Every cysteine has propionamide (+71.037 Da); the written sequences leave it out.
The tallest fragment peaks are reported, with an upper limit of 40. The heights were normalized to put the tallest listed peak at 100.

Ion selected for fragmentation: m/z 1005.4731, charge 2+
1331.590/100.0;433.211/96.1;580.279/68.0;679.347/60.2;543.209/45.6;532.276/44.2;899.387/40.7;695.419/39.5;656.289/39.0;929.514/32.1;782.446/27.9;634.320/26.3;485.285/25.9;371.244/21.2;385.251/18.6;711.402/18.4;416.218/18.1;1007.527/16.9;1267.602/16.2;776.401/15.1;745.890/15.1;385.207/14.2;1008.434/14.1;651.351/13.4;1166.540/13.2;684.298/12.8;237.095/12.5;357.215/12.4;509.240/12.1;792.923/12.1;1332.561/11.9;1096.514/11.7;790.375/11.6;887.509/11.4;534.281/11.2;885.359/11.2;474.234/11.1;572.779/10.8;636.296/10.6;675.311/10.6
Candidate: AVDVFFPPEAQNDFPVAM(ox) [80%]; or AVDVFFPPEAQNDFP(ox)VAM [10%]
Fragment assignments (best match):
ion	m/z
a4	357.215
b4	385.207
y4	433.211
internal DVFF	509.240
b5	532.276
y5	580.279
a6	651.351
b6	679.347
b7	776.401
y12	1331.590

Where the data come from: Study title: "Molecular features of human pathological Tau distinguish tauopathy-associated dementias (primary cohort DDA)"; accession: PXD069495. The sample derives from Homo sapiens. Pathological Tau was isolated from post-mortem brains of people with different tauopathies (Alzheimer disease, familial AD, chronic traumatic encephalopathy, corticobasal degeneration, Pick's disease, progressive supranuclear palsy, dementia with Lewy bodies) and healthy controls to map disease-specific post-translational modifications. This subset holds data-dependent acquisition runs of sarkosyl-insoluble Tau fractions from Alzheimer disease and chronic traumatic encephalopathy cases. Experimental condition: material: cerebral cortex; clinical group: chronic traumatic encephalopathy; extract: sarkosyl-insoluble fraction. The enzyme used for digestion was trypsin. Instrument for these spectra: timsTOF Pro.